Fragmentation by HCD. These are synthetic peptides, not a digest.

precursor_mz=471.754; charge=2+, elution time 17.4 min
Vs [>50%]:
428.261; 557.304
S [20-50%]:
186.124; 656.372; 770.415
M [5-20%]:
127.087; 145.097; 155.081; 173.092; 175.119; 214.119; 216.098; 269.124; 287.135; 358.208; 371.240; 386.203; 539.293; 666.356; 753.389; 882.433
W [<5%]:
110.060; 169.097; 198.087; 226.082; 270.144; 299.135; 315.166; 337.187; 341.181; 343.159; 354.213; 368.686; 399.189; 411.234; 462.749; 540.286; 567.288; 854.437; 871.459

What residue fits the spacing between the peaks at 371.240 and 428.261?
A difference of 57.021 is observed; it matches glycine (G), residue mass 57.021.

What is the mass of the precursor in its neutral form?
It is 941.493 Da, since (m/z − 1.00728) × 2 gives that value.

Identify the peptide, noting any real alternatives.
1. ATNVEGPVR	near certain, 99%

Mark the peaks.
y5 (557.304), y4 (428.261), y7 (770.415), y6 (656.372), int(NV-CO) (186.124), b3 (287.135), a2 (145.097), b3-H2O (269.124), b2 (173.092), y7-NH3 (753.389), y5-H2O (539.293), y1 (175.119), b2-H2O (155.081), a4 (358.208), int(TN) (216.098), int(NV) (214.119), y3 (371.240), b4 (386.203), y4-NH3 (411.234), y3-NH3 (354.213), y8-NH3 (854.437), int(TNV) (315.166), int(TN-H2O) (198.087), int(NVE) (343.159), parent-H2O^2+ (462.749), y8 (871.459)

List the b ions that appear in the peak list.
b2, b3 and b4.